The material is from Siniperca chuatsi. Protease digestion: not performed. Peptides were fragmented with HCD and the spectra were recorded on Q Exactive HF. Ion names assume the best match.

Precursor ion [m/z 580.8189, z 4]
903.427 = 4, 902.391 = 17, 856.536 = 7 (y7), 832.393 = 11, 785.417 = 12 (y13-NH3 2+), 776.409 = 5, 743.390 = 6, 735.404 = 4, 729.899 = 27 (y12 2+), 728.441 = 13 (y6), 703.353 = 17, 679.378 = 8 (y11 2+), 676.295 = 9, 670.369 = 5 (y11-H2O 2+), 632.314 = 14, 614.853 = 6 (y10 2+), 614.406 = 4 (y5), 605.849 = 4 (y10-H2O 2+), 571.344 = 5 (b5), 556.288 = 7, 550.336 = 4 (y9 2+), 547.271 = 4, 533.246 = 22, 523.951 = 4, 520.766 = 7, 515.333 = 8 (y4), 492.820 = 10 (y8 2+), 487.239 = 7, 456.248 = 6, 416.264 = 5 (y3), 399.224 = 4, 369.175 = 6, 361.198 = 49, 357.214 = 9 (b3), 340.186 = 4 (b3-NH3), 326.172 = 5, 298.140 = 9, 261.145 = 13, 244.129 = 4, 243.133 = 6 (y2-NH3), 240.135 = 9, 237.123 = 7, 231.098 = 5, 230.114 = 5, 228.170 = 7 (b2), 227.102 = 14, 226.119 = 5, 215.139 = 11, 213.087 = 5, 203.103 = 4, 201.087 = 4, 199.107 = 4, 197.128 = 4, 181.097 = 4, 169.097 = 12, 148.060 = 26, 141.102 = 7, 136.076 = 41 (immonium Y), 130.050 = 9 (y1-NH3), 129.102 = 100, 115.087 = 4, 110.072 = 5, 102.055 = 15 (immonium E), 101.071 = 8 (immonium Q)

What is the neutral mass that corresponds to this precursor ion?
2319.246 Da, the result of (m/z minus 1.00728) times 4.

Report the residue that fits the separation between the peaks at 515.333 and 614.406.
Observed 99.073, residue mass 99.068, matched to valine (V).

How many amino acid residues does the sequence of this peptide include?
Number of residues: 19.

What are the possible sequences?
VKELTYQTEEDKKNVVRLQ
ID confidence: secure
Also possible: n/a
Probably co-isolated: KEVKEEPAEAVGDWR, 3+, precursor 581.63. Ions: y2 361.198, y4 533.246, y5 632.314, y6 703.353, b6 743.390, y7 832.393, y8 903.427